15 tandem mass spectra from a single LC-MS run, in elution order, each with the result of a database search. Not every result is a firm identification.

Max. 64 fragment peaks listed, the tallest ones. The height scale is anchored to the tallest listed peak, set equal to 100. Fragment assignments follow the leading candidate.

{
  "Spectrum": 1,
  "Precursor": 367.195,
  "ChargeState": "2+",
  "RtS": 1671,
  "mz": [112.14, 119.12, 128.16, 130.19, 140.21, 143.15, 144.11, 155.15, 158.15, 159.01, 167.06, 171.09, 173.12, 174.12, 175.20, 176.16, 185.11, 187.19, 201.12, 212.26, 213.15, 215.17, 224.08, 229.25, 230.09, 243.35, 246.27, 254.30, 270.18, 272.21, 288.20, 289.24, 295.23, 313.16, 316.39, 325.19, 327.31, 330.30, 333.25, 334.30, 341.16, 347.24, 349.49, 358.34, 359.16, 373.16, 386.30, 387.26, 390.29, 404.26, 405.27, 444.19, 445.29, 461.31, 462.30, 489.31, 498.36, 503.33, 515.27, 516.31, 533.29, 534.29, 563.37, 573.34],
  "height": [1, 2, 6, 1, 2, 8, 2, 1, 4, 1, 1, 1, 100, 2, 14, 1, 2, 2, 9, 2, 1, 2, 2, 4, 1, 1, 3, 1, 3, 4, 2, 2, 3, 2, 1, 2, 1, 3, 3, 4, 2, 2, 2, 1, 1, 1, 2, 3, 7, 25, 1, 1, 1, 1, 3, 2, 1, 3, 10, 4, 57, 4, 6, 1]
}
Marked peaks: 158.15 is y1-NH3, 173.12 is a2, 175.20 is y1, 201.12 is b2, 229.25 is y2-NH3, 246.27 is y2, 347.24 is y3, 386.30 is y4-H2O, 404.26 is y4, 405.27 is y4 isotope, 515.27 is y5-H2O, 533.29 is y5, 534.29 is y5 isotope
Sequence: SIEGTAR
Probability: 80%

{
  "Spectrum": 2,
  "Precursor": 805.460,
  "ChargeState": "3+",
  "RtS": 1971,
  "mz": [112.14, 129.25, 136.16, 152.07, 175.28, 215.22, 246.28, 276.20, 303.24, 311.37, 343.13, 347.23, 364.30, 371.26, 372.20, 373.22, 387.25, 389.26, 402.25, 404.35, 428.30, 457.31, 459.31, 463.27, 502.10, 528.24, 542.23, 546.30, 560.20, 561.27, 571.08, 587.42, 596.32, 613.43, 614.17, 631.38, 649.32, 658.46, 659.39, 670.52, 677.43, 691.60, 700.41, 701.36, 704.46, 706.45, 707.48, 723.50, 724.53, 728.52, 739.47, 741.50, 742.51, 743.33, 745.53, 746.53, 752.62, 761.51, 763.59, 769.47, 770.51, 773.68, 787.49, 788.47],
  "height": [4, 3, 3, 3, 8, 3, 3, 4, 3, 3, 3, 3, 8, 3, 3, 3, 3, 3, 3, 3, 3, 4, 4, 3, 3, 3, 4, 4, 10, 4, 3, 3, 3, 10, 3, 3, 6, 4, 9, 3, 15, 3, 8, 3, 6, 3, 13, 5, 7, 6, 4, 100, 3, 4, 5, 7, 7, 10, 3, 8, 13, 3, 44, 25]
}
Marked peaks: no assignments
Sequence: no reliable match

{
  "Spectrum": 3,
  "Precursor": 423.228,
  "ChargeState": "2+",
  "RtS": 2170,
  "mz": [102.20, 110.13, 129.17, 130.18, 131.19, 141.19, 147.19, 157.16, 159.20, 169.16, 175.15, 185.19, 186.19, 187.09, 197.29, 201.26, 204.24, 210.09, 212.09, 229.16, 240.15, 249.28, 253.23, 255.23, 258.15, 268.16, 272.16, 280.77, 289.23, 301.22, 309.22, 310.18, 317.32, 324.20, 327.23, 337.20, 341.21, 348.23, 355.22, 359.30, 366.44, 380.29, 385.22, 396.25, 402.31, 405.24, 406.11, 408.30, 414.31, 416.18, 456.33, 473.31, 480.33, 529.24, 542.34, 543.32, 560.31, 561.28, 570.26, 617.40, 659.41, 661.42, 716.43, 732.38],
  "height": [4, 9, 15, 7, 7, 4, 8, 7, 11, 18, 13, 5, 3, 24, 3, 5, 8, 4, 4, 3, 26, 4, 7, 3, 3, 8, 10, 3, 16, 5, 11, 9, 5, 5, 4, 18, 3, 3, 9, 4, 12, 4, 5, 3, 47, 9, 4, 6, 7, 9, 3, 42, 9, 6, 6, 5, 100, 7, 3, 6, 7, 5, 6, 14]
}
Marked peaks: 157.16 is y1-H2O, 159.20 is a2, 169.16 is b2-H2O, 175.15 is y1, 187.09 is b2, 258.15 is a3, 268.16 is b3-H2O, 272.16 is y2-NH3, 289.23 is y2, 355.22 is b4-H2O, 385.22 is y3-NH3, 402.31 is y3, 456.33 is y4-NH3, 473.31 is y4, 542.34 is y5-H2O, 560.31 is y5, 561.28 is y5 isotope, 659.41 is y6, 716.43 is y7
Sequence: EGVSALNR
Probability: 99%

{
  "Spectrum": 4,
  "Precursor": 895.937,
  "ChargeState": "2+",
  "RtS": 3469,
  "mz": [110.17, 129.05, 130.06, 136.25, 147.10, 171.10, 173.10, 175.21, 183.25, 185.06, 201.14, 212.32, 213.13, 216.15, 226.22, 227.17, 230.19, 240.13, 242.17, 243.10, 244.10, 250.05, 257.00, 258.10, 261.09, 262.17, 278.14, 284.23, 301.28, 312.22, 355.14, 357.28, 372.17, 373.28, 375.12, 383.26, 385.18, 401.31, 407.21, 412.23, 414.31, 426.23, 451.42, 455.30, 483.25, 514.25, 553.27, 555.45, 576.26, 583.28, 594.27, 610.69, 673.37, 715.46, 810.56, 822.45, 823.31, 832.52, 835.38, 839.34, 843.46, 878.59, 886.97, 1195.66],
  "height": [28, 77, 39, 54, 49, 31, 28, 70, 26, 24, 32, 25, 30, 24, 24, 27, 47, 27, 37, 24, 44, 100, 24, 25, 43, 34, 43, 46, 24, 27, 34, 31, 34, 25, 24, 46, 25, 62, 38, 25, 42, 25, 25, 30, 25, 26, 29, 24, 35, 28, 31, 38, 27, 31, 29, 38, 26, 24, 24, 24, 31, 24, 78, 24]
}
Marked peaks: no assignments
Sequence: unknown

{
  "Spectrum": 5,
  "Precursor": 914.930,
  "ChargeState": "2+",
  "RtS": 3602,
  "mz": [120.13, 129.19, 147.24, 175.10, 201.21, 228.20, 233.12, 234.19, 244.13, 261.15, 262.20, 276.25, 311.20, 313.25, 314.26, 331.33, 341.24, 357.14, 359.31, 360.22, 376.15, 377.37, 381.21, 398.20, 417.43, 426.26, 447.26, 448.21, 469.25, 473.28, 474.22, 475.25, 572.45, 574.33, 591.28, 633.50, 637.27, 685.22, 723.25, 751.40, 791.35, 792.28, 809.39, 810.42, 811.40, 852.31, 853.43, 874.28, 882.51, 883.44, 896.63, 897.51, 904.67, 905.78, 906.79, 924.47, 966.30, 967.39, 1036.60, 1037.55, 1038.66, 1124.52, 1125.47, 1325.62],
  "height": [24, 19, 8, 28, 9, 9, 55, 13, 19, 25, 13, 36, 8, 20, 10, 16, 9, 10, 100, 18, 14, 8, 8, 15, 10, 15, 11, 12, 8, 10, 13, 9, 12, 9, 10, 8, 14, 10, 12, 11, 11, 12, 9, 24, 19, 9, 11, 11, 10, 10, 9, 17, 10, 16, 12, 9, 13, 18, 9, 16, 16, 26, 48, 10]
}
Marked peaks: 175.10 is y1, 233.12 is a2, 244.13 is y2-H2O or b2-NH3, 261.15 is b2, 359.31 is y3, 360.22 is y3 isotope, 376.15 is b3, 474.22 is y4, 574.33 is b5-NH3, 591.28 is b5, 637.27 is y5, 751.40 is y6, 791.35 is b7, 852.31 is y7, 966.30 is y8, 1037.55 is y9, 1124.52 is y10
Sequence: FIDQSISANTNYDPSR via the M+1 peak
Probability: 90%

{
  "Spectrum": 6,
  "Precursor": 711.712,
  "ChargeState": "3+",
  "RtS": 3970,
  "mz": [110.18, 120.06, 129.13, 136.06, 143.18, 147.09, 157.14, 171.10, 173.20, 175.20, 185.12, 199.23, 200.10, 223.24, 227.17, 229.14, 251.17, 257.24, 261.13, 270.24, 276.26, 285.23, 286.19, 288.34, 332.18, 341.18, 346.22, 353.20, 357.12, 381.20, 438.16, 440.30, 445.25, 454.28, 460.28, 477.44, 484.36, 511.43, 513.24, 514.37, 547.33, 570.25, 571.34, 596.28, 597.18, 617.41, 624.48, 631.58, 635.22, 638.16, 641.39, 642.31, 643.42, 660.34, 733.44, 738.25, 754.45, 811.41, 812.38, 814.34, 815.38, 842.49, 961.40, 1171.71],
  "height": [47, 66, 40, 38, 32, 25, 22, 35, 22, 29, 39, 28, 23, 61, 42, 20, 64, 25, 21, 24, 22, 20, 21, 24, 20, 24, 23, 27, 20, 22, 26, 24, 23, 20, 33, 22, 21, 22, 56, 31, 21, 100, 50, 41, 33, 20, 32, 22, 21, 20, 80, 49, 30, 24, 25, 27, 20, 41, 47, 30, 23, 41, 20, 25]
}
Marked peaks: no assignments
Sequence: not identified

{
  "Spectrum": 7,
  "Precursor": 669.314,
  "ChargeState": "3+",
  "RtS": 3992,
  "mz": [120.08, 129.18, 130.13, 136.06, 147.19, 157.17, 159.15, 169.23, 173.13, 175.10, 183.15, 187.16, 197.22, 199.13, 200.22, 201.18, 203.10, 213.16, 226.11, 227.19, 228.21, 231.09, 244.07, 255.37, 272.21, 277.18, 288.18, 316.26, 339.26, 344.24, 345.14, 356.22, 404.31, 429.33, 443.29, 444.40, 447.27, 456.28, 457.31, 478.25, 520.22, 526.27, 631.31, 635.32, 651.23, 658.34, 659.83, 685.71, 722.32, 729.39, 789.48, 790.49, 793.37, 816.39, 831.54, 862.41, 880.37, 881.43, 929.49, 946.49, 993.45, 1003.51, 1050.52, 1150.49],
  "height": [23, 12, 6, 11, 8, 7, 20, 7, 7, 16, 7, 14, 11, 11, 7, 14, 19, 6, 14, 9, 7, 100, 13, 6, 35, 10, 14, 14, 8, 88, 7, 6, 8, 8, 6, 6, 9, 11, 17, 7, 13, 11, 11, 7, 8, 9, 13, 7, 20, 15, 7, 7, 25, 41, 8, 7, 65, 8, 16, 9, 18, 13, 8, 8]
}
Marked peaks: no assignments
Sequence: unidentified

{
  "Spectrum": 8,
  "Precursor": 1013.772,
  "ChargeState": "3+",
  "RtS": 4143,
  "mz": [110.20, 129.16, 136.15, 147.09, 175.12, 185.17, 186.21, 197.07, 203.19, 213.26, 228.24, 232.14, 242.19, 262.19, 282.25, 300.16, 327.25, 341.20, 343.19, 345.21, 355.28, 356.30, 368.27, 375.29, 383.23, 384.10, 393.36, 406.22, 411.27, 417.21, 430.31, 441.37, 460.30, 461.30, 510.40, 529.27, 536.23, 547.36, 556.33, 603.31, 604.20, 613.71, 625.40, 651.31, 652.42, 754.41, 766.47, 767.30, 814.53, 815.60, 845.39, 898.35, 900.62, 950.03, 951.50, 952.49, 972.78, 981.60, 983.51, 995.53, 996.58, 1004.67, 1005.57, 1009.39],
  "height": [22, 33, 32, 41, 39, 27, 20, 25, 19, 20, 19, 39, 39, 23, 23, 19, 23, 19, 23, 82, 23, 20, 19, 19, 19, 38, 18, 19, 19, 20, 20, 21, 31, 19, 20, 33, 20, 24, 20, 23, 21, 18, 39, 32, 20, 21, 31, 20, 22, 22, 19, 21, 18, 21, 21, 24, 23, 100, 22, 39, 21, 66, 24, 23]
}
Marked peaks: no assignments
Sequence: no peptide assigned

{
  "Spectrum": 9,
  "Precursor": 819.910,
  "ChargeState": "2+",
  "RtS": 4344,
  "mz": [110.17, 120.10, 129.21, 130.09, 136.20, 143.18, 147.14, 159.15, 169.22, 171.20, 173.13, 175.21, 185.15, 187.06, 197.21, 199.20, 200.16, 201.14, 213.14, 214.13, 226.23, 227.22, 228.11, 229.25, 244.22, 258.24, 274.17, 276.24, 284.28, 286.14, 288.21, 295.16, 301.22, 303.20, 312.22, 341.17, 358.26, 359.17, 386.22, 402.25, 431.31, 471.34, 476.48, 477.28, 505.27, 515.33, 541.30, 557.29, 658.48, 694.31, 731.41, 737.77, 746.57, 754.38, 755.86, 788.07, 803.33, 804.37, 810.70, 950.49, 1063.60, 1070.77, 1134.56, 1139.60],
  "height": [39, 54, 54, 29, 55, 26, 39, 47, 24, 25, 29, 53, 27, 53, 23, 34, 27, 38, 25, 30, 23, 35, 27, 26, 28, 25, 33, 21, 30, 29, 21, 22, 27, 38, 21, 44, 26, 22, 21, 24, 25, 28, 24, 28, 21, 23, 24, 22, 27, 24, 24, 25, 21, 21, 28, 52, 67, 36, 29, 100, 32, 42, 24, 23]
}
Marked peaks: 120.10 is Imm-F, 175.21 is y1, 214.13 is y2-H2O, 274.17 is b2, 286.14 is y3-NH3, 303.20 is y3, 402.25 is y4, 515.33 is y5, 746.57 is y8, 803.33 is y9, 804.37 is y9 isotope, 950.49 is y10, 1063.60 is y11
Sequence: WSNTSIFGSGSLVAGR
Probability: 90%

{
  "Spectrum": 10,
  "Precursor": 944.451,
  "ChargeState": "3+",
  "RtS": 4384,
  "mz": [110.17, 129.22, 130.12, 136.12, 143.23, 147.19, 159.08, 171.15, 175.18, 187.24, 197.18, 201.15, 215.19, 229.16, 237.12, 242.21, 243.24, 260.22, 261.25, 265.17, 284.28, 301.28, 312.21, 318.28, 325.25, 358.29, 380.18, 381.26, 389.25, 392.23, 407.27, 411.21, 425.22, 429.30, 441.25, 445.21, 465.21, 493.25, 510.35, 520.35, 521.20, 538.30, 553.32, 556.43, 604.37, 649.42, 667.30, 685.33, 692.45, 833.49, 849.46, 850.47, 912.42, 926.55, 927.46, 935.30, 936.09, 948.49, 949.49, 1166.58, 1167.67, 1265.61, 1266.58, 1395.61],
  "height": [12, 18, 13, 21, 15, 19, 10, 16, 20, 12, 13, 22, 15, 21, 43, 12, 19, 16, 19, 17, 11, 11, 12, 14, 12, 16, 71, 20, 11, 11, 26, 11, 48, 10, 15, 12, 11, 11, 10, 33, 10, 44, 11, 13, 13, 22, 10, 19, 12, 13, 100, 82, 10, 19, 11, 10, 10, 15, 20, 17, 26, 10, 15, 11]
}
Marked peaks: no assignments
Sequence: no reliable match

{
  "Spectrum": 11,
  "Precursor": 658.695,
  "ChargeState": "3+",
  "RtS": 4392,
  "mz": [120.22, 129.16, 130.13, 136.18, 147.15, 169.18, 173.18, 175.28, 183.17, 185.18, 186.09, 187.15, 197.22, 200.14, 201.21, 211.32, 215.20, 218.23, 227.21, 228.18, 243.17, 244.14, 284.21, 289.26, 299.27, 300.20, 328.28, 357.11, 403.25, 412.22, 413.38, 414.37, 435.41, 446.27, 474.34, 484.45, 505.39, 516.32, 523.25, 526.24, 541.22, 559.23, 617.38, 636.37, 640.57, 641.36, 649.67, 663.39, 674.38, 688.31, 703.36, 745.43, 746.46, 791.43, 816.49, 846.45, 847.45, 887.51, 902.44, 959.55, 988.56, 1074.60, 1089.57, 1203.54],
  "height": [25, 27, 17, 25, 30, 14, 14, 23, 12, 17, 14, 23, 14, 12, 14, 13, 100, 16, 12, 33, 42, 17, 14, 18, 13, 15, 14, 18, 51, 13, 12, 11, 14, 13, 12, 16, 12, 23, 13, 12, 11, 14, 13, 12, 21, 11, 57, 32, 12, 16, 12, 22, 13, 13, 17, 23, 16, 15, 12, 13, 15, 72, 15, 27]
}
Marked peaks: no assignments
Sequence: unidentified

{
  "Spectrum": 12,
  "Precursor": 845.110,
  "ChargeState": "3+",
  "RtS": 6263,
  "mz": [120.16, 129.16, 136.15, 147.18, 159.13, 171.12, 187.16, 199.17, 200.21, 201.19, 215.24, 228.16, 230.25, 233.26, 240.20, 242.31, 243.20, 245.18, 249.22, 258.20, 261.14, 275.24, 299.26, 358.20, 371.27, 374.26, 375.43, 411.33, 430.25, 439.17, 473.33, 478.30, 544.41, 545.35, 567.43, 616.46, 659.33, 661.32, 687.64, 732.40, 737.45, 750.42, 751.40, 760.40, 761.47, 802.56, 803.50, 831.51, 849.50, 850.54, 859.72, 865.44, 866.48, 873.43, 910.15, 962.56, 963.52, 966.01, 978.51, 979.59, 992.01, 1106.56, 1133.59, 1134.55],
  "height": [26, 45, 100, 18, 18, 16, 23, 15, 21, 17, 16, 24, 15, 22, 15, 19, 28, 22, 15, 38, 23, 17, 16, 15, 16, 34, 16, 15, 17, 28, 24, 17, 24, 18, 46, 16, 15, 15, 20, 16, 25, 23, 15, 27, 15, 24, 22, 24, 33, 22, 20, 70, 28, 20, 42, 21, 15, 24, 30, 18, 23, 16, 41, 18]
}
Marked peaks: no assignments
Sequence: none found

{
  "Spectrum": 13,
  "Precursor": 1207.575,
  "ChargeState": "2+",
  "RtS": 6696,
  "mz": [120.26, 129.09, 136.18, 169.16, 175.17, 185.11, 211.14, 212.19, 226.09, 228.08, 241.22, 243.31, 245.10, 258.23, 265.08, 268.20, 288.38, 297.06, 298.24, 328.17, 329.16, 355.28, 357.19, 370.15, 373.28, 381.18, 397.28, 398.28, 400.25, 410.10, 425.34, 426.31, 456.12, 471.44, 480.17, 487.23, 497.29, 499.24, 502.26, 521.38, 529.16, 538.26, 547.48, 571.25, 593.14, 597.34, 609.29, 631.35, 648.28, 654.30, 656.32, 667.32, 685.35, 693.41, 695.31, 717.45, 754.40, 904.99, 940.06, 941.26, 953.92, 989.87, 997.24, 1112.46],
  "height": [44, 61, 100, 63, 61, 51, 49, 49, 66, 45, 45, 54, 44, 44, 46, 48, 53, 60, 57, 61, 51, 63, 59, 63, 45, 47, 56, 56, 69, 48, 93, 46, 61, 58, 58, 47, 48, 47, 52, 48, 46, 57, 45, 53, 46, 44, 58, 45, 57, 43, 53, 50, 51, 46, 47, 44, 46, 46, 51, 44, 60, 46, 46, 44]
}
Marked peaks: no assignments
Sequence: unknown

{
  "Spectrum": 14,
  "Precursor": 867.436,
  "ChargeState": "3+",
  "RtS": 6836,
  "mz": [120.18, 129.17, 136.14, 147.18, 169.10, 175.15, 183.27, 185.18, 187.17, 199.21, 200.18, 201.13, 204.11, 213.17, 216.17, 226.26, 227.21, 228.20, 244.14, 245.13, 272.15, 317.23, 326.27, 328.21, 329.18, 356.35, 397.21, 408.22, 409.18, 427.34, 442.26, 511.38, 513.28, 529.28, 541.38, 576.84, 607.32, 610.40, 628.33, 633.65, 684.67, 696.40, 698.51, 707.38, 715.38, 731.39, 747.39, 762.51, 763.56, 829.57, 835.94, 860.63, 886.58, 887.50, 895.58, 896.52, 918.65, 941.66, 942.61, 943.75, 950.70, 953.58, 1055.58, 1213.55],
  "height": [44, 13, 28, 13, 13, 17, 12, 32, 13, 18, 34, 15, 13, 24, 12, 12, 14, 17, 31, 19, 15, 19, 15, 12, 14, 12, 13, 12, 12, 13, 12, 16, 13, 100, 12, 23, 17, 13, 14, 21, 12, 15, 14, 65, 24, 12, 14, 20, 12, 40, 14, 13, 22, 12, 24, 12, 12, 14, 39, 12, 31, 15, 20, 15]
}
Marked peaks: no assignments
Sequence: unknown

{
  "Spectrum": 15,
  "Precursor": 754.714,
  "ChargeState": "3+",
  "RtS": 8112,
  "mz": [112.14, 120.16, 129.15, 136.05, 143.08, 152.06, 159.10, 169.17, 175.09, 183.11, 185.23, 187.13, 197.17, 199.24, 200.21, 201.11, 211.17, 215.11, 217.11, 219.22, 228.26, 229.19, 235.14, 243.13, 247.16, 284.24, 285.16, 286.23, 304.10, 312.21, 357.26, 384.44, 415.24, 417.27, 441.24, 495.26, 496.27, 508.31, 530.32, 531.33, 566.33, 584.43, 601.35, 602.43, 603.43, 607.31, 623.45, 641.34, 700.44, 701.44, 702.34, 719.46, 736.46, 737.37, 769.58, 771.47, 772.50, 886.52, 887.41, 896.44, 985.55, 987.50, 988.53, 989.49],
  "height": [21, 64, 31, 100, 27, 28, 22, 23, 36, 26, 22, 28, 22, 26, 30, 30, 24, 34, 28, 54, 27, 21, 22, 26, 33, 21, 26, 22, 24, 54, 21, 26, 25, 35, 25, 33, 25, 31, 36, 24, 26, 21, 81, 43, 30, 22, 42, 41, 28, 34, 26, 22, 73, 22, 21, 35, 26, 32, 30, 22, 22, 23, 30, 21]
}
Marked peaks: no assignments
Sequence: unidentified

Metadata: Biological source: Salmonella phage SPN3US. Sample details: material: cells; medium: M9CA medium with glucose. Digestion was done with trypsin. Spectrometer: Orbitrap Fusion Lumos. The fragment scans are low resolution (about ±0.5 m/z).